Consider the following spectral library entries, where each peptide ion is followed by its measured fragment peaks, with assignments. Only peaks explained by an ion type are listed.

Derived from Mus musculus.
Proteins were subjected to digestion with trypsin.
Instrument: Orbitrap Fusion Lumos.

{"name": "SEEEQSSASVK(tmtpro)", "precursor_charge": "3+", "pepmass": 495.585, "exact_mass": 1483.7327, "peaks": [[189.09,15,"a2"],[217.08,16,"b2"],[305.21,19,"whole tag"],[346.12,7,"b3"],[451.32,100,"y1"],[550.39,13,"y2"],[637.42,11,"y3"]]}
Match probability: 99%

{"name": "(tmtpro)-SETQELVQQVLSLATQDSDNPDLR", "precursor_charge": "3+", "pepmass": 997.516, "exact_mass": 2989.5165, "peaks": [[175.12,37,"y1"],[288.20,81,"y2"],[305.21,46,"whole tag"],[614.32,42,"y5"],[622.34,18,"b3"],[750.39,30,"b4"],[816.38,27,"y7"],[879.44,100,"b5"],[992.52,72,"b6"],[1091.59,47,"b7"],[1160.52,27,"y10"],[1219.65,16,"b8"],[1231.55,29,"y11"]]}
Match probability: 99%

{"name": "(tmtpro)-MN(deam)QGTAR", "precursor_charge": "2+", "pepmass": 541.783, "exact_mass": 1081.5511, "peaks": [[158.09,7,"y1-17"],[175.12,23,"y1"],[229.13,5,"y2-17"],[246.16,3,"y2"],[305.21,6,"whole tag"],[387.20,4,"y4-17"],[404.22,6,"y4"],[408.26,3,"a1"],[436.25,10,"b1"],[514.27,12,"y5-18"],[515.26,16,"y5-17"],[532.28,100,"y5"],[551.28,19,"b2"],[629.30,5,"y6-18"],[630.28,5,"y6-17"],[647.31,22,"y6"],[679.34,4,"b3"],[736.36,5,"b4"]]}
Match probability: 99%